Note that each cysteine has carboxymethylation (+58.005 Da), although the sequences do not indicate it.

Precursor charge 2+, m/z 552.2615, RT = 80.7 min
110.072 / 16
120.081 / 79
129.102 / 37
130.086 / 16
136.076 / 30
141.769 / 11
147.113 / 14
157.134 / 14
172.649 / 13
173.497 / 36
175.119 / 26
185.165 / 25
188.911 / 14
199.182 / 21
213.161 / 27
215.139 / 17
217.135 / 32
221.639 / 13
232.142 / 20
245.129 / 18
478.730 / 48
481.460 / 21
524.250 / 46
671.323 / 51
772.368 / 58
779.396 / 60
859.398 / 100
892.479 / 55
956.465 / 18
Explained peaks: 120.08 [immonium F]; 136.08 [immonium Y]; 175.12 [y1]; 217.14 [a2]; 232.14 [y2]; 245.13 [b2]; 478.73 [y8^2]; 524.25 [y4]; 671.32 [y5]; 772.37 [y6]; 859.40 [y7]
Best match: FPSTFYEGR
Estimated confidence: almost certain
Precursor error: +0.1 ppm
Intensity explained: 54%
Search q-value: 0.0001
Precursor neutral mass: 1102.508 Da
Stretches of unproven order: Y6-E7

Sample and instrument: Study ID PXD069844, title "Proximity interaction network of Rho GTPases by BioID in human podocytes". The sample is from Homo sapiens. Conditions of this sample: material: immortalized podocytes, streptavidin pulldown; treatment: BioID bait Rac1; genotype: nucleotide-free mutant. The proteins were cleaved with trypsin. Mass spectrometer: Orbitrap Fusion.